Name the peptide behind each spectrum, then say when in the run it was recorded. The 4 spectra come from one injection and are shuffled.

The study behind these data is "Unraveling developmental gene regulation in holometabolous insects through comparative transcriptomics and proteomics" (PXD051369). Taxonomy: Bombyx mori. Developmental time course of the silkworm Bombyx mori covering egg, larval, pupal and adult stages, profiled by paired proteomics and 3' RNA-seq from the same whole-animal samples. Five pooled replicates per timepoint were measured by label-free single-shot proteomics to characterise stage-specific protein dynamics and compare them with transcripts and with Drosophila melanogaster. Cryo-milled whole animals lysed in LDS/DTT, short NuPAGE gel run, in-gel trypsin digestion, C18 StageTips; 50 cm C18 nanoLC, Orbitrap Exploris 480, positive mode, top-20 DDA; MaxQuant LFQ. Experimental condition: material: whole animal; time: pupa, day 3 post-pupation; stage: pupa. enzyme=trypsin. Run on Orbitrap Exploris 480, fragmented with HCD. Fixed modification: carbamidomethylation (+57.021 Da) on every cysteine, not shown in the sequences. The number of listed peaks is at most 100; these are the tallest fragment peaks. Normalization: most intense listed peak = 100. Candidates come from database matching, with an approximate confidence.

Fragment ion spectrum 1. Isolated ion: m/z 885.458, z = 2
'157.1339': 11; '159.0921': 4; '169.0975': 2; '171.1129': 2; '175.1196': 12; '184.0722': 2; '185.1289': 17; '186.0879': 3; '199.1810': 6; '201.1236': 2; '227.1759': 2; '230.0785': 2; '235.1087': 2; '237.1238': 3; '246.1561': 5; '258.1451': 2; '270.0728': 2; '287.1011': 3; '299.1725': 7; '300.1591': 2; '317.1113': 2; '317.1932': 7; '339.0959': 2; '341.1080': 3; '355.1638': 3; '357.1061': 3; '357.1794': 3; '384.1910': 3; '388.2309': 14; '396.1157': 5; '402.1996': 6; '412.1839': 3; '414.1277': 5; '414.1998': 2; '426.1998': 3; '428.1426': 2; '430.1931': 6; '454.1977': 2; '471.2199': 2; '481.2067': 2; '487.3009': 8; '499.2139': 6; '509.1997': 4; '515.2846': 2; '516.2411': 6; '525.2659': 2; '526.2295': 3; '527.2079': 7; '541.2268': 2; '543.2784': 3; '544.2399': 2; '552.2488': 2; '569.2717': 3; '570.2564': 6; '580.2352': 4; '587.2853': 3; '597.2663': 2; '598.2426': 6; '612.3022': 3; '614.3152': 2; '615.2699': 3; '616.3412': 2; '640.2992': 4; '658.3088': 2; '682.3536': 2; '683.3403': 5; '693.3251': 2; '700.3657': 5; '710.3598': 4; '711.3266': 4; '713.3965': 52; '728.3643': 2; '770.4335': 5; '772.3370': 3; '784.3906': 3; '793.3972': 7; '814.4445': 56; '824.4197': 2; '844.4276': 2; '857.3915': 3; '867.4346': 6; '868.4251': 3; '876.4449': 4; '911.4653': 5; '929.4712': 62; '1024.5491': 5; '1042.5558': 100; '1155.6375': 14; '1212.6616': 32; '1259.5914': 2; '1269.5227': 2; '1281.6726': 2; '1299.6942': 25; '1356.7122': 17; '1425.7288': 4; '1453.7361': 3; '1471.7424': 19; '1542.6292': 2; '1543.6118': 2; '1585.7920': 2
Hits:
  LANDGSGILDTPEVAAAR, probability 0.99
Peak labels: 175.12 (y(1)) | 246.16 (y(2)) | 317.19 (y(3)) | 388.23 (y(4)) | 487.30 (y(5)) | 616.34 (y(6)) | 713.40 (y(7)) | 814.44 (y(8)) | 929.47 (y(9)) | 1042.56 (y(10)) | 1155.64 (y(11)) | 1212.66 (y(12)) | 1299.69 (y(13)) | 1356.71 (y(14)) | 1471.74 (y(15)) | 1585.79 (y(16)) | 793.40 (y(16)²⁺) | 185.13 (b(2)) | 299.17 (b(3)) | 414.20 (b(4)) | 471.22 (b(5)) | 615.27 (b(7)) | 728.36 (b(8)) | 911.47 (y(9)-H2O) | 1024.55 (y(10)-H2O) | 1281.67 (y(13)-H2O) | 784.39 (y(16)-H2O²⁺) | 454.20 (b(5)-NH3) | 541.23 (b(6)-NH3) | 597.27 (b(7)-H2O) | 598.24 (b(7)-NH3) | 711.33 (b(8)-NH3) | 824.42 (b(9)-NH3) | 157.13 (a(2)) | 700.37 (a(8)) | 876.44 (p-H2O²⁺) | 171.11 (GI internal) | 186.09 (AN internal) | 199.18 (IL-CO internal) | 227.18 (IL internal) | 230.08 (ND internal) | 258.15 (SGI internal) | 287.10 (NDG internal) | 317.11 (DGSG internal)
RT (min): 80.9

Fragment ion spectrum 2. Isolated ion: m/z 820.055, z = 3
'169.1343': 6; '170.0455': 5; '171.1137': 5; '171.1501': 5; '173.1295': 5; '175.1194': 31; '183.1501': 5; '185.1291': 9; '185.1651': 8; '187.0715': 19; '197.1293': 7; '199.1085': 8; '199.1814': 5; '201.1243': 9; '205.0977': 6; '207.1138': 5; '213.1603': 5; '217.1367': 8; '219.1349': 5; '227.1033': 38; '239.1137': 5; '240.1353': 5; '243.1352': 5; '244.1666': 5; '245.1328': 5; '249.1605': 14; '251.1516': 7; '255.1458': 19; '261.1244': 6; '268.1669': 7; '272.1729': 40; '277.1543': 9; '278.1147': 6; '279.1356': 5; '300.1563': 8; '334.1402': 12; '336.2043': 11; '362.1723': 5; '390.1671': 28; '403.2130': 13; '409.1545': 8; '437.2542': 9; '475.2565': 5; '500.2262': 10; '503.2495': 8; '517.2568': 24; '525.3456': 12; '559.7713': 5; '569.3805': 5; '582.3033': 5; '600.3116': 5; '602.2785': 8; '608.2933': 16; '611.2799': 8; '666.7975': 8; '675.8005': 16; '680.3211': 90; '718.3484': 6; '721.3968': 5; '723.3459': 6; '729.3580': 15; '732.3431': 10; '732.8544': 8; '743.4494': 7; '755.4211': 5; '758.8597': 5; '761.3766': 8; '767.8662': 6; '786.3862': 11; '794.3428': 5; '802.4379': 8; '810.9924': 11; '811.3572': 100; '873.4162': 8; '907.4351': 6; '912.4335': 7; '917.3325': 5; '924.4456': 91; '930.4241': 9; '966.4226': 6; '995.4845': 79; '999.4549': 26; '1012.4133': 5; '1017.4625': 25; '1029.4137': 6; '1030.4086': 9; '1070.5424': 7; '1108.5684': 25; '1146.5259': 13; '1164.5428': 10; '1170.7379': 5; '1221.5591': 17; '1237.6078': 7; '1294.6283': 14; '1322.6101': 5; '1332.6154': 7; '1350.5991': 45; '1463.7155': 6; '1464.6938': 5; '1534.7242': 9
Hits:
  VVHTYEGSGSFGELALMYNMPR, probability 0.99
Peak labels: 175.12 (y(1)) | 272.17 (y(2)) | 403.21 (y(3)) | 517.26 (y(4)) | 680.32 (y(5)) | 811.36 (y(6)) | 924.45 (y(7)) | 995.48 (y(8)) | 1108.57 (y(9)) | 1237.61 (y(10)) | 1294.63 (y(11)) | 336.20 (b(3)) | 437.25 (b(4)) | 600.31 (b(5)) | 729.36 (b(6)) | 786.39 (b(7)) | 873.42 (b(8)) | 930.42 (b(9)) | 1017.46 (b(10)) | 1164.54 (b(11)) | 1221.56 (b(12)) | 611.28 (b(12)²⁺) | 1350.60 (b(13)) | 675.80 (b(13)²⁺) | 732.34 (b(14)²⁺) | 1534.72 (b(15)) | 767.87 (b(15)²⁺) | 255.15 (y(2)-NH3) | 500.23 (y(4)-NH3) | 794.34 (y(6)-NH3) | 582.30 (b(5)-H2O) | 912.43 (b(9)-H2O) | 999.45 (b(10)-H2O) | 1146.53 (b(11)-H2O) | 602.28 (b(12)-H2O²⁺) | 666.80 (b(13)-H2O²⁺) | 723.35 (b(14)-H2O²⁺) | 758.86 (b(15)-H2O²⁺) | 171.15 (a(2)) | 1322.61 (a(13)) | 185.13 (LA internal) | 187.07 (EG internal) | 205.10 (FG internal) | 217.14 (LM-CO internal) | 239.11 (HT internal) | 243.14 (EL internal) | 245.13 (LM internal) | 278.11 (YN internal) | 300.16 (GEL internal) | 334.14 (FGE internal) | 409.15 (MYN internal)
RT (min): 100.6

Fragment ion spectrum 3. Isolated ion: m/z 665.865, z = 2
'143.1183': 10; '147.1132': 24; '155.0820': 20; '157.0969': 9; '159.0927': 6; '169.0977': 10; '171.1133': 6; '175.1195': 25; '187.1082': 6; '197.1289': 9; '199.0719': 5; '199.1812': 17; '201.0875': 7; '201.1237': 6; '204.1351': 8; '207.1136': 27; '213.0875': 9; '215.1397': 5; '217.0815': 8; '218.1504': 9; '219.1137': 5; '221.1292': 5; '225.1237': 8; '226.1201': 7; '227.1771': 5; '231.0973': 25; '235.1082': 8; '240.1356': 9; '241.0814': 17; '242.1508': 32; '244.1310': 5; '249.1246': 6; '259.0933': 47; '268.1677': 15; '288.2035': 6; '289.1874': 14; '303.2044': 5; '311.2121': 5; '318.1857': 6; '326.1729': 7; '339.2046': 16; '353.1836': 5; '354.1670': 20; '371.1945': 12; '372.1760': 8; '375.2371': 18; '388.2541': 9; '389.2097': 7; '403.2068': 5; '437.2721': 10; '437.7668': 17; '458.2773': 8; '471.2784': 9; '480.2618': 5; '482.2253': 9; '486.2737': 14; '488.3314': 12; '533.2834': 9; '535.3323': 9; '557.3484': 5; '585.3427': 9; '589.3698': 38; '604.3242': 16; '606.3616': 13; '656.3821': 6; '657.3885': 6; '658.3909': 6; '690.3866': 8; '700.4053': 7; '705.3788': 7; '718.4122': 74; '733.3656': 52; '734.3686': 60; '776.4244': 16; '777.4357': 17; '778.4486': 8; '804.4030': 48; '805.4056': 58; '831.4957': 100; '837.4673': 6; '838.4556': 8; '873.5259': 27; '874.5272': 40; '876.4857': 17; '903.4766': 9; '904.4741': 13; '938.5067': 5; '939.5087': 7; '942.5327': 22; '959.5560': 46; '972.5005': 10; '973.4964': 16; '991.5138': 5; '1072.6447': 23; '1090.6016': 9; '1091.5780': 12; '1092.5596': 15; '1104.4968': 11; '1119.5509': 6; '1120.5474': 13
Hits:
  EELQLETLSIR, probability 0.99
Peak labels: 175.12 (y(1)) | 288.20 (y(2)) | 375.24 (y(3)) | 589.37 (y(5)) | 718.41 (y(6)) | 831.50 (y(7)) | 959.56 (y(8)) | 1072.64 (y(9)) | 259.09 (b(2)) | 372.18 (b(3)) | 700.41 (y(6)-H2O) | 942.53 (y(8)-NH3) | 471.28 (y(8)-H2O²⁺) | 241.08 (b(2)-H2O) | 354.17 (b(3)-H2O) | 482.23 (b(4)-H2O) | 231.10 (a(2)) | 353.18 (ELQ-H2O internal) | 371.19 (ELQ internal)
Apparently also in the isolation window: RQTFAEAVSEPGLAFVAAK (3+, m/z 664.69): 147.11 (y(1)) | 218.15 (y(2)) | 289.19 (y(3)) | 388.25 (y(4)) | 533.28 (b(4)) | 604.32 (b(5)) | 606.36 (y(6)) | 733.37 (b(6)) | 804.40 (b(7)) | 873.53 (y(9)) | 903.48 (b(8)) | 1119.55 (b(10))
RT (min): 89.1

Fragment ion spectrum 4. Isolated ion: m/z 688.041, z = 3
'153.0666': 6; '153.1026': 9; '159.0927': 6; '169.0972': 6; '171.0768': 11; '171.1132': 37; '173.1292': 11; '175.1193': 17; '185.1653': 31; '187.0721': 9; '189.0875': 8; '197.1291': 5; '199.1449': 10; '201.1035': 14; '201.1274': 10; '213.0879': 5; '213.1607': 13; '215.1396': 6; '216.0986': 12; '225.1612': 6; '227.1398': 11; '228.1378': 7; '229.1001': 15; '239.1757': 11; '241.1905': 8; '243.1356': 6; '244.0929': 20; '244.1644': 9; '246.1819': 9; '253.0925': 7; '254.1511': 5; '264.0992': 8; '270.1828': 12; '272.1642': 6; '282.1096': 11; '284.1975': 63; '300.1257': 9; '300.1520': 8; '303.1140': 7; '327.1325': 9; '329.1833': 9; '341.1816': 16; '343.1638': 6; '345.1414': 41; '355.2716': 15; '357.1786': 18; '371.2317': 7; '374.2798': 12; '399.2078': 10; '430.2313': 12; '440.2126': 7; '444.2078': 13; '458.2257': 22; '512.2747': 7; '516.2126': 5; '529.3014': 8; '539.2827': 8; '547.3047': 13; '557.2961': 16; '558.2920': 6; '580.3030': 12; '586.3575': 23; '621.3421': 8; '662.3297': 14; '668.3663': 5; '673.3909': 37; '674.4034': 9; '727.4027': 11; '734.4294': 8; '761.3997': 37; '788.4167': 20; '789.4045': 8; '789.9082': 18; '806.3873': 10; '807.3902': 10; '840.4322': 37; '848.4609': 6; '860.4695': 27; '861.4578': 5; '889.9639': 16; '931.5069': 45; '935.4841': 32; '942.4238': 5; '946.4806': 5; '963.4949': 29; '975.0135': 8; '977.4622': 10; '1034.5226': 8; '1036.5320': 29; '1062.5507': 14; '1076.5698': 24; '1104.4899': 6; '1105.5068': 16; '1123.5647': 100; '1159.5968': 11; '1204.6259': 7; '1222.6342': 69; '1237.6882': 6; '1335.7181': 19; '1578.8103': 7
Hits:
  LGLVTGGEIVSTFDSPDKVK, probability 0.99
Peak labels: 246.18 (y(2)) | 374.28 (y(3)) | 586.36 (y(5)) | 673.39 (y(6)) | 788.42 (y(7)) | 935.48 (y(8)) | 1036.53 (y(9)) | 1123.56 (y(10)) | 1222.63 (y(11)) | 1335.72 (y(12)) | 668.37 (y(12)²⁺) | 761.40 (y(14)²⁺) | 1578.81 (y(15)) | 789.91 (y(15)²⁺) | 840.43 (y(16)²⁺) | 889.96 (y(17)²⁺) | 975.01 (y(19)²⁺) | 171.11 (b(2)) | 284.20 (b(3)) | 727.40 (b(8)) | 1204.63 (y(11)-H2O) | 153.10 (b(2)-H2O) | 171.08 (ST-H2O internal) | 185.17 (LV-CO internal) | 187.07 (GE internal) | 189.09 (ST internal) | 213.09 (PD internal) | 213.16 (LV internal) | 215.14 (EI-CO internal) | 216.10 (TGG internal) | 243.14 (EI internal) | 244.09 (GGE internal) | 270.18 (GLV internal) | 341.18 (PDK internal) | 345.14 (TGGE internal) | 357.18 (GGEI internal) | 371.23 (GLVT internal)
Apparently also in the isolation window: TDPMAVVDMQLR (2+, m/z 688.34): 175.12 (y(1)) | 516.21 (b(5)) | 547.30 (y(4)) | 662.33 (y(5)) | 860.47 (y(7)) | 931.51 (y(8)) | 1062.55 (y(9)) | 1159.60 (y(10))
RT (min): 94.6